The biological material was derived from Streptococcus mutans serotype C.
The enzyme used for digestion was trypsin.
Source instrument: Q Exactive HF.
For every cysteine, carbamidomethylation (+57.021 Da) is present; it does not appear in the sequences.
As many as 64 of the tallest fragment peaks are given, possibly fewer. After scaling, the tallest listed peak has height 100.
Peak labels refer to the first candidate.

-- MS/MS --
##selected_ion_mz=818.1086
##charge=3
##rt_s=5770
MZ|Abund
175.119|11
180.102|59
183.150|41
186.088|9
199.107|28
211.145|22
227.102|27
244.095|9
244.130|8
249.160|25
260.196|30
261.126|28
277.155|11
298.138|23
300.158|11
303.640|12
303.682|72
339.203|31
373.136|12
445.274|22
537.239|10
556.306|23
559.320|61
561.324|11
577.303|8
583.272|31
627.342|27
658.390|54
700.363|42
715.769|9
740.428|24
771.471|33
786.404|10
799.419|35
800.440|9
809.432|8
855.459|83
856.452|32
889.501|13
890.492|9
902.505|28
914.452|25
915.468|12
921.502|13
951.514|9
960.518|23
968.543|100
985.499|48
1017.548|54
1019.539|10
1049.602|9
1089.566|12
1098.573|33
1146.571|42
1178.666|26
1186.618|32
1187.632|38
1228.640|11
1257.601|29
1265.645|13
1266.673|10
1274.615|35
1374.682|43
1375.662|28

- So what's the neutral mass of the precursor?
  Using (m/z − 1.00728) × 3, the mass is 2451.304 Da.

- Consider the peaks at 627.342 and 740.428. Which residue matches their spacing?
  Gap of 113.086 observed, consistent with residue mass 113.084 for leucine or isoleucine (L/I).

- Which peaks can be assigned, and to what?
  260.196 → y2
339.203 → int. PIQ
373.136 → int. QED
445.274 → y4
556.306 → b5
559.320 → y5
583.272 → int. PIQED
627.342 → b6
658.390 → y6
740.428 → b7
771.471 → y7
799.419 → y14^2+
855.459 → b8
902.505 → y8
951.514 → b9-NH3
968.543 → b9
1017.548 → y9
1146.571 → y10
1178.666 → b11
1257.601 → y11-NH3

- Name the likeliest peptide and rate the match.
  * KANEIAIDLPIQEDMLVNGQIK, probability 0.99